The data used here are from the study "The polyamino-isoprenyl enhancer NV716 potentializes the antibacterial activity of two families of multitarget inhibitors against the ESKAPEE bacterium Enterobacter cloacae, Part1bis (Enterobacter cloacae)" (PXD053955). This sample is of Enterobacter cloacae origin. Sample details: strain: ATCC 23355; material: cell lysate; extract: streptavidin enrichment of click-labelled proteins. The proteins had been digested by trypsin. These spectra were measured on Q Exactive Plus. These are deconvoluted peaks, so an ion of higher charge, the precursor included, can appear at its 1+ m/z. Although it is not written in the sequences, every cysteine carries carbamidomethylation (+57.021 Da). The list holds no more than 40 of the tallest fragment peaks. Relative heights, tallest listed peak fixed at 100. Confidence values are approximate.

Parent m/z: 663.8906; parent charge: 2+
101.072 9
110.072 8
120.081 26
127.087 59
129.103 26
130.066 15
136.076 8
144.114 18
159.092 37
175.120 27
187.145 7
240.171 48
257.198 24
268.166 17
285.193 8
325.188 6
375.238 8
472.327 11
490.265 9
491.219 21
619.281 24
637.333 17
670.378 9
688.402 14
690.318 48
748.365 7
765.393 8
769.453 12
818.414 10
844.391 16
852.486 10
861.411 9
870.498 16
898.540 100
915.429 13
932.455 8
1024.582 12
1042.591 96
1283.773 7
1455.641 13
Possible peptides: {"K[+43.0058]IGSPITDLALR": 0.35}
Measured neutral mass: 1325.767 Da
Annotated peaks: {"175.12": "y_1", "472.33": "y_4", "688.40": "y_6", "898.54": "y_8", "1042.59": "y_10", "285.19": "b_2", "1024.58": "y_10-H2O", "268.17": "b_2-NH3", "325.19": "b_3-NH3", "144.11": "a_1", "257.20": "a_2"}